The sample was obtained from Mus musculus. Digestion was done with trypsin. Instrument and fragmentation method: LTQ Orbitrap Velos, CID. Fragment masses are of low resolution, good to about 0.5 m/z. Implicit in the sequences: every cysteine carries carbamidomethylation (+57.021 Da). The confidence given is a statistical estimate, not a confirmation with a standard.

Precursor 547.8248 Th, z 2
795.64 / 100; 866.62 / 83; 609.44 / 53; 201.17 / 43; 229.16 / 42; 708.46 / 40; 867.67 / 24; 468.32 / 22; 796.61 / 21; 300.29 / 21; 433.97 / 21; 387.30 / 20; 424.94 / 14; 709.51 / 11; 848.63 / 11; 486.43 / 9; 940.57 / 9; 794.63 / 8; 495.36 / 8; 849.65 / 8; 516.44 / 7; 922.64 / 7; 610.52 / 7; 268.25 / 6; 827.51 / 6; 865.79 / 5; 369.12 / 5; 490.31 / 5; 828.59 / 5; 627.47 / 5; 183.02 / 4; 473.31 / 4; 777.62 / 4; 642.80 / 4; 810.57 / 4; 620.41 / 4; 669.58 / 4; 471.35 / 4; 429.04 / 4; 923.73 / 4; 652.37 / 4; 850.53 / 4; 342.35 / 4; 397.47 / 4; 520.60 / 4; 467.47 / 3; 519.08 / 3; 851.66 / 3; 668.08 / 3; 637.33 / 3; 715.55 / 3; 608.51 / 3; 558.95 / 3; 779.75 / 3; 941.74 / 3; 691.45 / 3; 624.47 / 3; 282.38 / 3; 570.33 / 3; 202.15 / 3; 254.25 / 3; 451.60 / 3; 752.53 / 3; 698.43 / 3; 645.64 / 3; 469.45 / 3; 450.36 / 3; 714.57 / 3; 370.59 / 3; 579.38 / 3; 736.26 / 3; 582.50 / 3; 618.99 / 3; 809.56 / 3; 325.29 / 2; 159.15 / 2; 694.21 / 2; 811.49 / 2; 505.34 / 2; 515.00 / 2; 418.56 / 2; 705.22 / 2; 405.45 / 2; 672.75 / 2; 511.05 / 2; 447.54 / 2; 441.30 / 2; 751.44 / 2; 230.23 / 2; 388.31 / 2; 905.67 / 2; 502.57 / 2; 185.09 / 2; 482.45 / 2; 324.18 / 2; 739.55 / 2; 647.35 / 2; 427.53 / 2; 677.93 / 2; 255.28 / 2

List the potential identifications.
1. DLASVNNLLK[Label:13C(6)15N(2)]: 99%

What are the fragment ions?
268.25 y2 | 495.36 y4 | 609.44 y5 | 708.46 y6 | 795.64 y7 | 866.62 y8 | 433.97 y8^2 | 229.16 b2 | 300.29 b3 | 387.30 b4 | 486.43 b5 | 827.51 b8 | 940.57 b9 | 691.45 y6-NH3 | 848.63 y8-H2O | 424.94 y8-H2O^2 | 468.32 b5-H2O | 809.56 b8-H2O | 922.64 b9-H2O | 201.17 a2 | 388.31 b4 iso1 | 469.45 b5-H2O iso1 | 610.52 y5 iso1 | 709.51 y6 iso1 | 796.61 y7 iso1 | 867.67 y8 iso1 | 923.73 b9-H2O iso1 | 941.74 b9 iso1

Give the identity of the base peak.
The ion at m/z 795.64 is y7, corresponding to the last 7 residues (SVNNLLK), charge 1+.

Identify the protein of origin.
Spectrin alpha chain, non-erythrocytic 1 (Sptan1, P16546), residues 1689 to 1698.